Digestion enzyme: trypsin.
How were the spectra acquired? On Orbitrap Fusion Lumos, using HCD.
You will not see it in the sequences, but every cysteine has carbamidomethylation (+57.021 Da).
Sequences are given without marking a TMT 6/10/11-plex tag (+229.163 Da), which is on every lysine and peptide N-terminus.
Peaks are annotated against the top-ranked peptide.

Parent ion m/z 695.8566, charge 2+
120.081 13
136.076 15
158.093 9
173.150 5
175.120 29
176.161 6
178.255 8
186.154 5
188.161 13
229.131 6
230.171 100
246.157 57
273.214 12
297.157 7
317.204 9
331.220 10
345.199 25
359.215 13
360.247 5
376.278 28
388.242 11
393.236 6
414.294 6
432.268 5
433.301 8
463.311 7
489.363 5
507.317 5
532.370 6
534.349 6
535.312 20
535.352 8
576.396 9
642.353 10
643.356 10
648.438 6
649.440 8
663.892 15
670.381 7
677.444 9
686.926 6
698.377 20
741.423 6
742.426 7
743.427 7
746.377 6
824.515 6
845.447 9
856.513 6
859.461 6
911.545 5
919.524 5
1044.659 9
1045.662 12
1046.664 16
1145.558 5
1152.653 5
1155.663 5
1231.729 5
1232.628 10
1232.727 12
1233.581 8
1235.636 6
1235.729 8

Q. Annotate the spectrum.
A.
y_1+: 175.12
y_2+: 246.16
b_1+: 317.20
b_2+: 388.24
b_3+: 535.31
b_4+: 698.38
b_5+: 845.45
b_8+: 1145.56
y_1-NH3+: 158.09
y_2-NH3+: 229.13
a_2+: 360.25
a_3+: 507.32
a_4+: 670.38
immonium F: 120.08
immonium Y: 136.08
tag ion: 230.17

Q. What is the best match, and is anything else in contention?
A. {"SAFYFANDAR": "high"}

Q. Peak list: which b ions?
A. b1, b2, b3, b4, b5 and b8.

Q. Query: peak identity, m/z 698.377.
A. The peak at m/z 698.377 belongs to b_4+, i.e. the first 4 residues (SAFY), charge 1+.